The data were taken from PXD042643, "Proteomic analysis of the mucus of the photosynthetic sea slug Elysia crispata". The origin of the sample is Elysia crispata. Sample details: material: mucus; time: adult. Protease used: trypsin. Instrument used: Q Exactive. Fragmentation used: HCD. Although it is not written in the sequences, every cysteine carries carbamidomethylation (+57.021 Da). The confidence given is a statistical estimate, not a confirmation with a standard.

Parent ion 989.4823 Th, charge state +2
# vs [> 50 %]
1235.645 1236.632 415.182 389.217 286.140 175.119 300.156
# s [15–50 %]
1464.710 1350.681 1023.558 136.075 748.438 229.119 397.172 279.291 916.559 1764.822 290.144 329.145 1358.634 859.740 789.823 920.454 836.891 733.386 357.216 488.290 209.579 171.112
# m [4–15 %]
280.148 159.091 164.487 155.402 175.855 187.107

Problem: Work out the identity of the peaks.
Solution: y1 +R = 175.12 | y2 +D = 290.14 | y3 +V = 389.22 | y4 +V = 488.29 | y6 +FL = 748.44 | y8 +FQ = 1023.56 | y10 +PD = 1235.65 | y11 +D = 1350.68 | y12 +N = 1464.71 | b3 +[Acetyl]-SGL = 300.16 | b4 +D = 415.18 | b4-18 = 397.17 | internal GL = 171.11 | internal LD = 229.12 | internal GLD = 286.14 | internal DVN = 329.15

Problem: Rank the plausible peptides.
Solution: [Acetyl]-SGLDVNDPDFQFLVVDR
Certainty: 99%

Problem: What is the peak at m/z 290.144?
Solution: The annotation at m/z 290.144 is y2, which stands for the last 2 residues (DR), charge 1+.

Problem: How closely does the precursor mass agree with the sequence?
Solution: Against the calculated m/z of 989.4813, the error is +1.0 ppm.